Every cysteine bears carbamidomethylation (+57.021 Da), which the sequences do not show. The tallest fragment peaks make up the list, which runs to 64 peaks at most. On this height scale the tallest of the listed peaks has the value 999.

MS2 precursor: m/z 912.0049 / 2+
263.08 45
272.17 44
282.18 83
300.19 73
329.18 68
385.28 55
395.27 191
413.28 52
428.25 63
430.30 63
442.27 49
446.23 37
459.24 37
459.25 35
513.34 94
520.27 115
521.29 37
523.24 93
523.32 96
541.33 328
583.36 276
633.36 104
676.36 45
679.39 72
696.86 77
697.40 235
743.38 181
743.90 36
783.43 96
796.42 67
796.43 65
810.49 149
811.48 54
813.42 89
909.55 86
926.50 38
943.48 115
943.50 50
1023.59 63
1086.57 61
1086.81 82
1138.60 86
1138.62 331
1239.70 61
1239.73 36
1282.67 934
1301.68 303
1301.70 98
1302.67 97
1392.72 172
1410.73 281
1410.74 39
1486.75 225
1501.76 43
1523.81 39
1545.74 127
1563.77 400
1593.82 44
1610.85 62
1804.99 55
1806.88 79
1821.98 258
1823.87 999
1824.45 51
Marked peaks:
* 520.27 = y5
* 633.36 = y6 +I
* 796.42 = y7 +Y
* 1282.67 = y11
* 1410.73 = y12 +Q
* 1523.81 = y13 +I
* 1610.85 = y14 +S
* 300.19 = b3 +VLS
* 413.28 = b4 +I
* 541.33 = b5 +Q
* 1392.72 = y12-H2O
* 696.86 = y12-H2O++
* 1593.82 = y14-NH3
* 282.18 = b3-H2O
* 395.27 = b4-H2O
* 523.32 = b5-H2O
* 385.28 = a4
* 513.34 = a5
* 329.18 = internal-SIQ
* 442.27 = internal-LSIQ
Leading candidate: VLSIQPEIFYIQTGSK
Reliability: firm, 99%
Modified residues: none; Molecular formula: C85H135N19O25; Monoisotopic mass: 1821.9877 Da; Explained intensity: 35%; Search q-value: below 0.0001; Protein match: PorT family protein (D1632_03150, A0A3M7LE27)

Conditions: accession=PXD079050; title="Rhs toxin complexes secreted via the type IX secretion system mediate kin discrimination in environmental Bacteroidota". Material from Chryseobacterium nematophagum was analysed. Conditions of this sample: material: culture supernatant (secreted proteins); time: overnight culture; extract: TCA precipitation. Protein digestion was performed with trypsin. Analysis was carried out on timsTOF HT.